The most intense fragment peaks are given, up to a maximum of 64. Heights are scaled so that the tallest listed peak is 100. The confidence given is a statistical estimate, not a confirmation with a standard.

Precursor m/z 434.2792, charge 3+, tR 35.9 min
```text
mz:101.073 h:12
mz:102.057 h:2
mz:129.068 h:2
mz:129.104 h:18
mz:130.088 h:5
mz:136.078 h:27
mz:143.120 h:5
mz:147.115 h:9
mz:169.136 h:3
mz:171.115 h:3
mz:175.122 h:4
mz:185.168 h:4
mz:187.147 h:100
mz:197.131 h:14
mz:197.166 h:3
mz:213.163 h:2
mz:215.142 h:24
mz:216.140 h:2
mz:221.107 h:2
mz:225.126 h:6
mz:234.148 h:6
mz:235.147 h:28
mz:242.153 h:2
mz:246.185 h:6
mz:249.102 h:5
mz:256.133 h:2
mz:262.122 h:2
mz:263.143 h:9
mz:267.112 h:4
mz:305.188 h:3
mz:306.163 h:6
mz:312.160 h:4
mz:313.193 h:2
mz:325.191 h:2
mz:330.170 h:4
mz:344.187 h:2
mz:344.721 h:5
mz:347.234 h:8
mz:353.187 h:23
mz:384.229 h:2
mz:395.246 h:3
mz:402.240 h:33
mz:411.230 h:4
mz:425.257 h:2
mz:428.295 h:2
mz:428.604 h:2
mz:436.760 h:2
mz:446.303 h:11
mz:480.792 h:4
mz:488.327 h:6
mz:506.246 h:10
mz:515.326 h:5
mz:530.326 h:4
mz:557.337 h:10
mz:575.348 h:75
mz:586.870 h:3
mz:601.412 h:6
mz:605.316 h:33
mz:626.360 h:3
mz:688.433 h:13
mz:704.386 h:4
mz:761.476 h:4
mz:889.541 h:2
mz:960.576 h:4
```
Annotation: 147.115 [y1]; 761.476 [y6]; 889.541 [y7]; 960.576 [y8]; 480.792 [y8(2+)]; 530.326 [y9(2+)]; 586.870 [y10(2+)]; 129.104 [y1-H2O]; 130.088 [y1-NH3]; 436.760 [y7-NH3(2+)]; 428.604 [p-NH3(3+)]; 101.073 [immonium Q]
Sequences that fit:
1. KIVAQTLRPFK, 0.90
Modifications: none
Order not shown by the fragments: T6-F10

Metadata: Conditions of this sample: material: bacterial cells; medium: meat simulation medium; time: exponential growth phase. Digestion enzyme: trypsin. The spectra come from Q Exactive HF-X, and fragmentation was by HCD.